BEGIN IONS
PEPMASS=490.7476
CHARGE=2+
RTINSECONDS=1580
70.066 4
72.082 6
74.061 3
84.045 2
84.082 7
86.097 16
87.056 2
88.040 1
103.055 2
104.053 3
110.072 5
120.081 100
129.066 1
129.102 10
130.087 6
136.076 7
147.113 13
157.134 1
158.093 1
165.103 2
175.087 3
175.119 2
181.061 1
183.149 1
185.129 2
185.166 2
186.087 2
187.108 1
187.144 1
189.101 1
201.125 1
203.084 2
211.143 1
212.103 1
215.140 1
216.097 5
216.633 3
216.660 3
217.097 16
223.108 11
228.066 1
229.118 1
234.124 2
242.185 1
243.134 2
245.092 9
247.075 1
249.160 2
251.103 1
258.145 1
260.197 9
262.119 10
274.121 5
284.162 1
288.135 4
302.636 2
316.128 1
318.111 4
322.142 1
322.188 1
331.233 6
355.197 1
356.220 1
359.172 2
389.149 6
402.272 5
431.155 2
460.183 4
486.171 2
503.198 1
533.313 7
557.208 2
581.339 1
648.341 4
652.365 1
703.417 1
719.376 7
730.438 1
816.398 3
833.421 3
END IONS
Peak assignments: 147.11 = y_1 +K; 260.20 = y_2 +L; 331.23 = y_3 +A; 402.27 = y_4 +A; 533.31 = y_5 +M; 648.34 = y_6 +D; 719.38 = y_7 +A; 833.42 = y_8 +N; 262.12 = b_2 +FN; 129.10 = y_1-H2O; 130.09 = y_1-NH3; 242.19 = y_2-H2O; 816.40 = y_8-NH3; 245.09 = b_2-NH3; 316.13 = b_3-NH3; 431.16 = b_4-NH3; 234.12 = a_2; 157.13 = int AL-CO; 158.09 = int NA-CO; 185.13 = int AL; 186.09 = int NA; 203.08 = int MA; 247.08 = int DM; 274.12 = int MAA; 318.11 = int ADM; 389.15 = int ADMA; 84.08 = imm K-NH3; 86.10 = imm L/I; 87.06 = imm N; 88.04 = imm D; 104.05 = imm M; 120.08 = imm F
ID: FNADMAALK, probability 99%
Elemental formula: C43H69N11O13S
Precursor error: +1.0 ppm
Explained intensity: 67%
Backbone bonds with an ion: 8 of 8
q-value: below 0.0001
Protein: Paramyosin (EmuJ_000763300, A0A068YCY6)
Position in protein: 276-284

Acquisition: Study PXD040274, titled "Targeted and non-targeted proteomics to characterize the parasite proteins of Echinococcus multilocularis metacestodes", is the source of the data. Derived from Echinococcus multilocularis. Experimental condition: material: metacestode vesicle tissue; method: nanoLC C18, Q Exactive, data-dependent label-free. Protease: trypsin. Fragmentation was carried out by HCD.